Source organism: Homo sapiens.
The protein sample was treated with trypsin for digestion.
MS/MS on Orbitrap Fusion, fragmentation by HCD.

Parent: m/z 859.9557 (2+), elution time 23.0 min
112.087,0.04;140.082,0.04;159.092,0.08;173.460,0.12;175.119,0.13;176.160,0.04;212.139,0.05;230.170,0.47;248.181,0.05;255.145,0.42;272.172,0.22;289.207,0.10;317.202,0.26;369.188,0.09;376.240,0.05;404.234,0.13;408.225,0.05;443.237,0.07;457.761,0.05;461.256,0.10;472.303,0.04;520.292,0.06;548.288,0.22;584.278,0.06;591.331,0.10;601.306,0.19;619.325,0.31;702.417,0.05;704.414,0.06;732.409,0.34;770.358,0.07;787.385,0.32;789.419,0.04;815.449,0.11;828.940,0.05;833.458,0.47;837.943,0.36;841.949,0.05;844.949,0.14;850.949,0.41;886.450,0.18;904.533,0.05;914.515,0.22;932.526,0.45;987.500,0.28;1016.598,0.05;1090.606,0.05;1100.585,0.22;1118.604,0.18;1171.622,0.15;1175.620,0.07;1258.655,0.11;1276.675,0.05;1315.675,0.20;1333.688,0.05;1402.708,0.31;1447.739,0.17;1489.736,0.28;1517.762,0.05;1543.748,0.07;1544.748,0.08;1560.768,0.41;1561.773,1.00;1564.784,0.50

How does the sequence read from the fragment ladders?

Given a precursor m/z of 859.9557 and a charge of 2+, the neutral mass equals 1717.897 Da.

The y-ion series, read from the C-terminus, with a start of 19.018 (water plus a proton):
y1 175.119: +156.101 = R
y2 272.172: +97.053 = P
y4 443.237: +171.065 = possibly G + N (order not shown)
y6 601.306: +158.069 = possibly A + S, or G + T (order not shown)
y7 787.385: +186.079 = W
y8 886.450: +99.065 = V
y9 987.500: +101.050 = T
y10 1100.585: +113.085 = L/I
y11 1171.622: +71.037 = A
y12 1258.655: +87.033 = S
y13 1315.675: +57.020 = G
y14 1402.708: +87.033 = S
Delta (MH+ - last y): 316.20 = S with the terminal +229.16

b series, N-terminal end first, starting from the mass of a proton (1.007):
b1 317.202: +316.195 = S with the terminal +229.16
b2 404.234: +87.032 = S
b3 461.256: +57.022 = G
b4 548.288: +87.032 = S
b5 619.325: +71.037 = A
b6 732.409: +113.084 = L/I
b7 833.458: +101.049 = T
b8 932.526: +99.068 = V
b9 1118.604: +186.078 = W
b10 1175.620: +57.016 = G
b11 1276.675: +101.055 = T
b12 1333.688: +57.013 = G
b13 1447.739: +114.051 = N
From the final b ion to the full peptide (MH+, water subtracted): 253.15 = possibly P + R (order not shown)

The peptide (+229.16)-SSGSALTVWGTGNPR is the match, with a theoretical mass of 1717.895 Da. These steps cannot tell L from I.

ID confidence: 0.99
Annotation:
intact tag: 230.17
b7: 833.46
b8: 932.53
y2-NH3: 255.15
prec-H2O^2: 850.95
b6: 732.41
y7: 787.39
y14: 1402.71
b5: 619.33
y9: 987.50
b1: 317.20
b8-H2O: 914.52
b4: 548.29
y10: 1100.59
y2: 272.17
y13: 1315.68
y6: 601.31
b9: 1118.60
y8: 886.45
b13: 1447.74
y11: 1171.62
b2: 404.23
y1: 175.12
b7-H2O: 815.45
y12: 1258.66
a5: 591.33
a1: 289.21
b3: 461.26
y3-NH3: 369.19
immonium W: 159.09
y7-NH3: 770.36
y4: 443.24
b10: 1175.62
a4: 520.29
a6: 704.41
y6-NH3: 584.28
a8: 904.53
b11: 1276.68
a9: 1090.61
b12: 1333.69
a2: 376.24
immonium R-NH3: 112.09